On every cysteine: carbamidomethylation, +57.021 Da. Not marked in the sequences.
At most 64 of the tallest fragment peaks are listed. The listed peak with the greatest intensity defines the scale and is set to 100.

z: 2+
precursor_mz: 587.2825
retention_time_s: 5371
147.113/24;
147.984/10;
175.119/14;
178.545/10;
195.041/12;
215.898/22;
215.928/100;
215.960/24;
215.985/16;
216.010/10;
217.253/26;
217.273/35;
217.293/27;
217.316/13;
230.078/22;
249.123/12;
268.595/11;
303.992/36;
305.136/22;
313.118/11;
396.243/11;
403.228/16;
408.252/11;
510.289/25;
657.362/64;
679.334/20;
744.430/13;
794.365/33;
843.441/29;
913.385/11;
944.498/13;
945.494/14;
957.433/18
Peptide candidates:
* DNTWFSYLK 0.99
Modifications: none
Formula: C56H76N12O16
Precursor error: +0.2 ppm
Explained intensity: 28%
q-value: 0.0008
Protein match: Soluble calcium-activated nucleotidase 1 (cant1b, A0A8M3AXZ6)
Neutral mass: 1172.550 Da
Order not shown by the fragments: D1-N2, S6-L8
What each peak is:
  147.11 y_1+
  510.29 y_4+
  657.36 y_5+
  843.44 y_6+
  944.50 y_7+
  230.08 b_2+
  313.12 b_3-H2O+
  945.49 y_7+ 13C

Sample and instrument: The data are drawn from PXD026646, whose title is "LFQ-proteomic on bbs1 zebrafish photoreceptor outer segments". The sample analysed here came from Danio rerio. Experimental condition: material: photoreceptor outer segments (retina); genotype: bbs1 knockout; time: adult, 5 months; extract: sucrose gradient enriched outer segments. Digest: trypsin. Acquisition details: instrument Q Exactive HF, fragmentation HCD.